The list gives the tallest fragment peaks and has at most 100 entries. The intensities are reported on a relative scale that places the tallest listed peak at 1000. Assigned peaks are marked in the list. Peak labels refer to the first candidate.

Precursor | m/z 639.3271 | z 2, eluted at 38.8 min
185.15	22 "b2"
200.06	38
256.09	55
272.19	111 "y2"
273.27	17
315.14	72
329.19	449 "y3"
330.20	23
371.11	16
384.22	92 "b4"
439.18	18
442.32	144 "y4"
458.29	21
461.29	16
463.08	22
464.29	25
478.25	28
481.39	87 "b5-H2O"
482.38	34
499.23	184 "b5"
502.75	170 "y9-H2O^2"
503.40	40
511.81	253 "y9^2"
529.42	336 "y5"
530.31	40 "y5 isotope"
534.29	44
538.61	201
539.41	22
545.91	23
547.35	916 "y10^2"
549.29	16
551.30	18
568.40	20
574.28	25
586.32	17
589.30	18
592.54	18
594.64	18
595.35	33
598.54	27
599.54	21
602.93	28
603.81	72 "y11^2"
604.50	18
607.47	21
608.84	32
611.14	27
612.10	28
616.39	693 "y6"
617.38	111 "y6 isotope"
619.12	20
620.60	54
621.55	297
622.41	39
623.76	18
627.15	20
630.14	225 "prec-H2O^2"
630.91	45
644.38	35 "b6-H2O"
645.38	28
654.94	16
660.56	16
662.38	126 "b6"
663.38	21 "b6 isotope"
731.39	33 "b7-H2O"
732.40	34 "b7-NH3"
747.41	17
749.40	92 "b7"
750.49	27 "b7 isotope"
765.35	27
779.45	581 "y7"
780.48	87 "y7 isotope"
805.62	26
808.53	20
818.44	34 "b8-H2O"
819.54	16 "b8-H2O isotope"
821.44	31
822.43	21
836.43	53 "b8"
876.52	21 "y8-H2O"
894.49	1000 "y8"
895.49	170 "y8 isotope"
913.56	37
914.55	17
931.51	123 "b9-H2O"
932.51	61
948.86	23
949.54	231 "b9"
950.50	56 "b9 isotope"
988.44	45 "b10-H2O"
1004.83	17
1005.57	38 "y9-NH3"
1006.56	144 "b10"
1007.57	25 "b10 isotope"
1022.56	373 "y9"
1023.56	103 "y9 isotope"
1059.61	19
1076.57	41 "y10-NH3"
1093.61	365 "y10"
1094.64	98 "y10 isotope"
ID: ALAQDYSSLGPR - 0.99
PTMs: none
Monoisotopic mass: 1276.6412 Da
Intensity explained: 80%
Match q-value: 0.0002
Order not fixed by the main ion series: P11-R12

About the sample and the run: Sampled organism(s): Haloferax volcanii. Recorded for this sample: strain: H66; genotype: wild type; material: cells; extract: cytosolic fraction; medium: Hv-Ca medium with uracil; time: exponential phase (OD650 0.6-0.74). Cleaved with trypsin. Run on LTQ Orbitrap Velos, fragmented with CID. Expect fragment mass errors of up to 0.5 m/z.